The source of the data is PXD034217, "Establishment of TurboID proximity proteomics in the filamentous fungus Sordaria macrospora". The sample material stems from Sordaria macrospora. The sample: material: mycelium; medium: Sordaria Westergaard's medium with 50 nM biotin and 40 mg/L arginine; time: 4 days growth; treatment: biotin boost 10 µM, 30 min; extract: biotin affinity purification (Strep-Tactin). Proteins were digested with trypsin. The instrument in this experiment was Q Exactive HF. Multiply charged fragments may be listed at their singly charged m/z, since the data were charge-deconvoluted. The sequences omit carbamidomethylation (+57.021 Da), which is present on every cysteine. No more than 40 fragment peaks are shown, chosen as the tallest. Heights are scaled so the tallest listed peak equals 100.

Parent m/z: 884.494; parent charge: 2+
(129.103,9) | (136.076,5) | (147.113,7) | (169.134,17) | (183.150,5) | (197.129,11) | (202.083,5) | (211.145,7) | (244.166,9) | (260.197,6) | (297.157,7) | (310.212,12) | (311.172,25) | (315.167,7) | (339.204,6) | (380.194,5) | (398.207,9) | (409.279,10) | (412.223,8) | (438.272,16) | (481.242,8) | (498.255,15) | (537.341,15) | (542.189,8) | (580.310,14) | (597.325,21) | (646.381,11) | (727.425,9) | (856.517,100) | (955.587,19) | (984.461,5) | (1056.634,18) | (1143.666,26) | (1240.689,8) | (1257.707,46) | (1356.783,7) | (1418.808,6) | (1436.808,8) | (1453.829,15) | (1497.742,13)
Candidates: {"ISNPVNSTVPISAEVLK": "high"}
PTMs: none | Elemental formula: C78H134N20O26 | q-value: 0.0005 | Protein: Malate dehydrogenase (SMACR_07106, A0A8S8ZPP0) | Measured neutral mass: 1766.973 Da | Peptide ends: one end was not made by the enzyme
Explained peaks:
147.113  y1
260.197  y2
646.381  y6
856.517  y8
955.587  y9
1056.634  y10
1143.666  y11
1257.707  y12
1356.783  y13
1453.829  y14
727.425  y14(2+)
315.167  b3
412.223  b4
129.103  y1-H2O
1240.689  y12-NH3
1436.808  y14-NH3
297.157  b3-H2O
169.134  int(PV-CO)
183.150  int(PI-CO)
197.129  int(PV)
202.083  int(SN)
211.145  int(PI)
310.212  int(VPI)
311.172  int(NPV)
398.207  int(SNPV)
498.255  int(PISAE)
597.325  int(PISAEV)